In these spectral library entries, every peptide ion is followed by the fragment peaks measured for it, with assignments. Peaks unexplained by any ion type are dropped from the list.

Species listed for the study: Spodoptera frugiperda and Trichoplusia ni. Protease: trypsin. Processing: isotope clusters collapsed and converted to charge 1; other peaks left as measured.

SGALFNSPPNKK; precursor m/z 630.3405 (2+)
120.08 38 imm F
129.10 44 y1-H2O
130.09 23 y1-NH3
145.06 32 b2
147.11 34 y1
185.09 7 SP internal
202.08 19 NS internal
212.10 6 PN internal
216.10 100 b3
301.19 14 a4
309.16 8 PPN internal
329.18 18 b4
340.20 6 PNK internal
372.22 10 y3-NH3
437.25 30 PPNK internal
486.30 13 y4
583.36 69 y5
670.39 27 y6
767.41 10 y7-NH3
784.43 33 y7
914.48 7 y8-NH3
931.50 51 y8
1044.59 9 y9
Conf.: 0.99

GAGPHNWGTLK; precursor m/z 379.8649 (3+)
110.07 100 imm H
127.09 26 GP-CO internal
129.07 48 b2
129.10 56 y1-H2O
130.09 52 y1-NH3
131.08 6 GT-CO internal
147.11 58 y1
155.08 12 GP internal
158.09 6 a3
159.08 7 GT internal
159.09 8 imm W
235.12 14 PH internal
252.11 14 HN internal
260.20 17 y2
292.14 11 GPH internal
301.13 9 NW internal
361.24 7 y3
400.26 7 y4-H2O
406.18 6 GPHN internal
418.27 16 y4
532.27 9 y10-NH3++
604.35 16 y5
701.37 5 y6-NH3
718.39 25 y6
837.43 8 y7-H2O
855.45 55 y7
952.50 11 y8
992.50 5 y9-NH3
1009.52 15 y9
Conf.: 0.99